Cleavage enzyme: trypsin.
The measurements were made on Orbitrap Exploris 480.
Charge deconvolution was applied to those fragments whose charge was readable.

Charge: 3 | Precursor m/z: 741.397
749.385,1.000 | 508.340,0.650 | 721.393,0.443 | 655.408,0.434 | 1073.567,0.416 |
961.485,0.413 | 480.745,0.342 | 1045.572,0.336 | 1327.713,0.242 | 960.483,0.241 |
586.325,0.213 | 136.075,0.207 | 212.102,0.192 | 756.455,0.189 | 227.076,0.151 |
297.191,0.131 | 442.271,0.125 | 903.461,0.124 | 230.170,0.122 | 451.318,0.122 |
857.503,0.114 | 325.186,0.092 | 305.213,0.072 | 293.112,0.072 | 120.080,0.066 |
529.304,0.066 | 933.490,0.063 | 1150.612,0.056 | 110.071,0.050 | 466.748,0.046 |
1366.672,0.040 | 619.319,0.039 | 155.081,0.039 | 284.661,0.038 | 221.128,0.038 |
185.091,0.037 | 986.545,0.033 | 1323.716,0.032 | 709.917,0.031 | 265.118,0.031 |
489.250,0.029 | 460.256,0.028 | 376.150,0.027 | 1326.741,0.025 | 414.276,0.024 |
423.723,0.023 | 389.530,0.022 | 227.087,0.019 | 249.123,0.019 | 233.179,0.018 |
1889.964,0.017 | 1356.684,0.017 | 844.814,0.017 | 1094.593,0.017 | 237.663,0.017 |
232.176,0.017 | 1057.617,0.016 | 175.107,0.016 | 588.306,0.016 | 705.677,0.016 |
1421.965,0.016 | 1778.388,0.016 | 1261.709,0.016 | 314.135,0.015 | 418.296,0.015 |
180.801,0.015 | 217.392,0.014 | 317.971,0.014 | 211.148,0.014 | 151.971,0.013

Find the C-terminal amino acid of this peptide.
K (lysine).

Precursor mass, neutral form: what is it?
2221.169 Da, the result of (m/z minus 1.00728) times 3.

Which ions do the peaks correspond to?
451.318: y(1) +K(+304.21)
508.340: y(2) +G
655.408: y(3) +F
756.455: y(4) +T
857.503: y(5) +T
986.545: y(6) +E
442.271: b(1) +(+304.21)-H
529.304: b(2) +S
586.325: b(3) +G
749.385: b(4) +Y
423.723: b(5)++ +P
903.461: b(6) +G
960.483: b(7) +G
480.745: b(7)++
1073.567: b(8) +I
284.661: b(3)-H2O++
414.276: a(1)
721.393: a(4)
1045.572: a(8)
155.081: internal PG
212.102: internal PGG
221.128: internal TF-CO
249.123: internal TF
265.118: internal YE-CO
293.112: internal YE
325.186: internal PGGI
110.071: imm. H
120.080: imm. F
136.075: imm. Y
305.213: tag ion

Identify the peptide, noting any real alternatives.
{"(+304.21)-HSGYPGGIYETTFGK(+304.21)": "very strong"}

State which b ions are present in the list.
b1, b2, b3, b4, b5, b6, b7 and b8.

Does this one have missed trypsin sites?
Missed cleavages: none.

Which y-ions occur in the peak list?
y1, y2, y3, y4, y5 and y6.